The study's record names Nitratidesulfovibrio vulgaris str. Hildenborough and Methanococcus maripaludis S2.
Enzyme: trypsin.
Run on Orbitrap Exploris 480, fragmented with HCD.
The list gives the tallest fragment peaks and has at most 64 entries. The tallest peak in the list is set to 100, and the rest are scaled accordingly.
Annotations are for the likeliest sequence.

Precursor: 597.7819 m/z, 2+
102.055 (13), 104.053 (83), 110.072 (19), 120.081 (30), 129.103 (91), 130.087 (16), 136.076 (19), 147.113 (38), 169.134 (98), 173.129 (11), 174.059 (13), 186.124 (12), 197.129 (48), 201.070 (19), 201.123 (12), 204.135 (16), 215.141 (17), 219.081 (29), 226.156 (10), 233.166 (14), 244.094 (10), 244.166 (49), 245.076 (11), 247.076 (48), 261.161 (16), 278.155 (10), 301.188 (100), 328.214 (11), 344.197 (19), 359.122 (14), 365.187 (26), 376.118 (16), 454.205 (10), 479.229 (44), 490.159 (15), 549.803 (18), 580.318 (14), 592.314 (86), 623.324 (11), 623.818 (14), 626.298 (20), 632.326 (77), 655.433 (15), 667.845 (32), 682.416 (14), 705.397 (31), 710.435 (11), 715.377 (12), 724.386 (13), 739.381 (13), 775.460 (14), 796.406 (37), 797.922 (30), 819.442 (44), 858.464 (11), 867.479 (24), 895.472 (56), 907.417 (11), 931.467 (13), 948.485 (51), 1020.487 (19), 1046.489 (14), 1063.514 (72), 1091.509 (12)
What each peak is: 102.055 (imm(E)); 104.053 (imm(M)); 129.103 (y1-H2O); 130.087 (y1-NH3); 147.113 (y1); 219.081 (a2); 247.076 (b2); 278.155 (y2); 344.197 (y6-H2O^2); 359.122 (int DEN); 365.187 (y3); 376.118 (b3); 479.229 (y4); 490.159 (b4); 592.314 (y5); 705.397 (y6); 819.442 (y7); 931.467 (y8-NH3); 948.485 (y8); 1046.489 (y9-NH3); 1063.514 (y9)
ID: MDENILNSMK (0.99)
Modified residues: none
Elemental formula: C48H83N13O18S2
Explained intensity: 43%
Cleavages seen: 9 of 9
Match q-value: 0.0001
Source protein: Conserved hypothetical Archael protein (MMP1688, Q6LWM1)
Position in protein: 160-169
Species: Methanococcus maripaludis
Precursor neutral mass: 1193.549 Da
Residues the ladder does not order: none